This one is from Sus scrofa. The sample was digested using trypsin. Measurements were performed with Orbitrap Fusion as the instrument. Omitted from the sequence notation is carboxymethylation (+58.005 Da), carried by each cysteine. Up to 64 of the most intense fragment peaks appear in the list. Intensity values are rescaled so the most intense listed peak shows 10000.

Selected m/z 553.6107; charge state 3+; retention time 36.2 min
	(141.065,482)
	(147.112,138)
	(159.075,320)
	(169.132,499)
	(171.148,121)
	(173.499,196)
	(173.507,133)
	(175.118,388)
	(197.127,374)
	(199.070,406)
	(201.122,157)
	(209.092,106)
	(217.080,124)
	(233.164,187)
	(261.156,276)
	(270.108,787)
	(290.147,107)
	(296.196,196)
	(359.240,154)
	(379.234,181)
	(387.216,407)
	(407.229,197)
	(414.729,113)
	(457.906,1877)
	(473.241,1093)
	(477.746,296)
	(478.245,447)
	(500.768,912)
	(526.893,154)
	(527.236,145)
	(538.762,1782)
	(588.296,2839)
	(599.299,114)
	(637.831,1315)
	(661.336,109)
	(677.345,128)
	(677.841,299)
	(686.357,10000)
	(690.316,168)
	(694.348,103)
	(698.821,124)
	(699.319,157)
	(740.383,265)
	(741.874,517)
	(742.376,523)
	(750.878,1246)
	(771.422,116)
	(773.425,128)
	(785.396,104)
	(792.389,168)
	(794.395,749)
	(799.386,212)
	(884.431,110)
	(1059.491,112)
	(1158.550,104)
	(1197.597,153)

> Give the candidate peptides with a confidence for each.
ASEPVVMGDREEALR 99%

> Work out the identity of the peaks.
141.065 = b2-H2O | 159.075 = b2 | 169.132 = int. PV-CO | 175.118 = y1 | 197.127 = int. PV | 199.070 = int. SE-H2O | 217.080 = int. SE | 270.108 = b3-H2O | 296.196 = int. PVV | 359.240 = y3 | 387.216 = y6²⁺ | 457.906 = y12³⁺ | 473.241 = y8²⁺ | 538.762 = y9²⁺ | 588.296 = y10²⁺ | 637.831 = y11²⁺ | 677.345 = y12-H2O²⁺ | 677.841 = y12-NH3²⁺ | 686.357 = y12²⁺ | 741.874 = y13-H2O²⁺ | 742.376 = y13-H2O²⁺ iso1 | 750.878 = y13²⁺ | 773.425 = y6 | 785.396 = y14-H2O²⁺ | 794.395 = y14²⁺ | 1059.491 = y9-NH3 | 1158.550 = y10-NH3